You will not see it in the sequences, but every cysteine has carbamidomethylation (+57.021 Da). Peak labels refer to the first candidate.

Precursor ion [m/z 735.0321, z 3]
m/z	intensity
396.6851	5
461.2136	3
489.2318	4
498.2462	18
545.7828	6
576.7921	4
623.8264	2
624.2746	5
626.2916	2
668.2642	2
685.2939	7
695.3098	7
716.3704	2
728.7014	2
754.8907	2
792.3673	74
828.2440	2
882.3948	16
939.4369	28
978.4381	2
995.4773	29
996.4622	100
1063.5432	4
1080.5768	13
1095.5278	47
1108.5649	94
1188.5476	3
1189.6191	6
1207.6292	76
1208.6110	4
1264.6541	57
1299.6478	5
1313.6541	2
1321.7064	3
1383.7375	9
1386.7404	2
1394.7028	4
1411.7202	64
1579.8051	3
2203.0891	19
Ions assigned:
396.6851	y7^2+
461.2136	y4
489.2318	b9-H2O^2+
498.2462	b9^2+
545.7828	b10-H2O^2+
623.8264	b12-H2O^2+
624.2746	y5
668.2642	b7
695.3098	y6
754.8907	b14^2+
792.3673	y7
882.3948	b8
939.4369	y8
995.4773	b9
996.4622	y9
1095.5278	y10
1108.5649	b10
1189.6191	b11-H2O
1207.6292	b11
1208.6110	y11
1264.6541	b12
1321.7064	y12
1394.7028	b13-NH3
1411.7202	b13
1579.8051	b15
2203.0891	precursor
Call: DHGAASEK(+86.04)LIVGFPAYGHTF, fairly high
Modifications: hydroxyisobutyrylation on K8 | Molecular formula: C102H147N25O30 | Calculated mass: 2202.0746 Da | Mass error: -0.0 ppm | Intensity explained: 92% | Bonds covered: 10 of 19 | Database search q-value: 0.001

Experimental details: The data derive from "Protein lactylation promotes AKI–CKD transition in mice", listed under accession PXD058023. Sample: Mus musculus. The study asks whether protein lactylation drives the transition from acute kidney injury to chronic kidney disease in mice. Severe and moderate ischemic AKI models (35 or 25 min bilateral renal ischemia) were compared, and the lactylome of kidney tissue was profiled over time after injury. The sample: material: kidney. Digestion: trypsin. Mass spectrometer used: timsTOF Pro. Note that fragments of known charge are reported as if singly charged.